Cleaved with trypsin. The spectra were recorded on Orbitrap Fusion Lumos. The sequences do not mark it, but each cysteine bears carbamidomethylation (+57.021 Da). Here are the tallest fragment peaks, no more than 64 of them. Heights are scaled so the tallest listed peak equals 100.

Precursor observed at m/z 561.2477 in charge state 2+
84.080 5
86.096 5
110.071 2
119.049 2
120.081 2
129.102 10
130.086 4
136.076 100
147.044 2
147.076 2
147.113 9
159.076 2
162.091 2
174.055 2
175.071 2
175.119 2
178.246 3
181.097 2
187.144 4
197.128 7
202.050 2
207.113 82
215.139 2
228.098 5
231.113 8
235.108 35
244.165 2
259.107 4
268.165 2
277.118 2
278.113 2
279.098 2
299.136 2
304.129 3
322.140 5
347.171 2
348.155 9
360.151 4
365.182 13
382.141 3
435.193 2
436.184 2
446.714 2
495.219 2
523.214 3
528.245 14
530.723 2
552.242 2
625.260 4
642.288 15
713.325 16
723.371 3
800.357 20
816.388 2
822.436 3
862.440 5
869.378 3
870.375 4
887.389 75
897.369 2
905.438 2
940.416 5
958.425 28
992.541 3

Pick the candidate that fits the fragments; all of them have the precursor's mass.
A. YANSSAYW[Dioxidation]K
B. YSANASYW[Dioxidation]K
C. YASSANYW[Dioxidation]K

The answer is C, YASSANYW[Dioxidation]K.

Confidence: good
Peak identities: Imm-K-NH3 at 84.080, y1-H2O at 129.102, y1-NH3 at 130.086, Imm-Y at 136.076, int SS-CO at 147.076, y1 at 147.113, int AS at 159.076, int SS at 175.071, a2 at 207.113, b2 at 235.108, int NY at 278.113, b3-H2O at 304.129, b3 at 322.140, y2-H2O at 347.171, y2-NH3 at 348.155, int SSAN at 360.151, y2 at 365.182, int YW[Dioxidation] at 382.141, y7-H2O++ at 435.193, int SANY at 436.184, y3 at 528.245, p-H2O++ at 552.242, y4-NH3 at 625.260, y4 at 642.288, y5 at 713.325, y6 at 800.357, y7-H2O at 869.378, y7-H2O iso1 at 870.375, y7 at 887.389, y8-H2O at 940.416, y8 at 958.425